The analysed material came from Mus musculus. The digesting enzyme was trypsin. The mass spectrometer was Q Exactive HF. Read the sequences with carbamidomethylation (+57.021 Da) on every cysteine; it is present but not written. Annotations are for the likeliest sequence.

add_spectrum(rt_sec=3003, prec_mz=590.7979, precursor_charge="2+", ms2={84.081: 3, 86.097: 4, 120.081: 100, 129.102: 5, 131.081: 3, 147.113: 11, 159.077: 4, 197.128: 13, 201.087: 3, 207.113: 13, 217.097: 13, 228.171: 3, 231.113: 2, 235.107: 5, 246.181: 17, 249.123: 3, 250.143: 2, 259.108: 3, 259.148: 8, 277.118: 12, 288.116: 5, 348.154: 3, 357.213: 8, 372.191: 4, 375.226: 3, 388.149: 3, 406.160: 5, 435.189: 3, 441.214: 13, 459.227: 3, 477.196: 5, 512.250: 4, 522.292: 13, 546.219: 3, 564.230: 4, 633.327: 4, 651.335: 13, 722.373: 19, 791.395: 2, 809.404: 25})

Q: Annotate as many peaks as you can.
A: 147.11: y1 +K, 246.18: y2 +V, 375.23: y3 +E, 522.29: y4 +F, 651.34: y5 +E, 722.37: y6 +A, 809.40: y7 +S, 372.19: b3 +[Gln->pyro-Glu]-QIF, 459.23: b4 +S, 129.10: y1-H2O, 228.17: y2-H2O, 357.21: y3-H2O, 633.33: y5-H2O, 791.40: y7-H2O, 207.11: b2-H2O, 441.21: b4-H2O, 512.25: b5-H2O, 197.13: a2, 131.08: int(SA-CO), 159.08: int(SA), 201.09: int(AE), 217.10: int(FS-H2O), 235.11: int(FS), 249.12: int(EF-CO), 259.11: int(EF-H2O), 277.12: int(EF), 288.12: int(SAE), 348.15: int(AEF), 388.15: int(EFE-H2O), 406.16: int(EFE), 435.19: int(FSAE), 477.20: int(AEFE), 84.08: K-NH3 immonium, 86.10: L/I immonium, 120.08: F immonium

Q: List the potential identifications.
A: [Gln->pyro-Glu]-QIFSAEFEVK
Estimated confidence: near certain, 99%
Alternatives: none

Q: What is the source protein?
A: Complement C3 (C3, P01027), residues 217 to 226.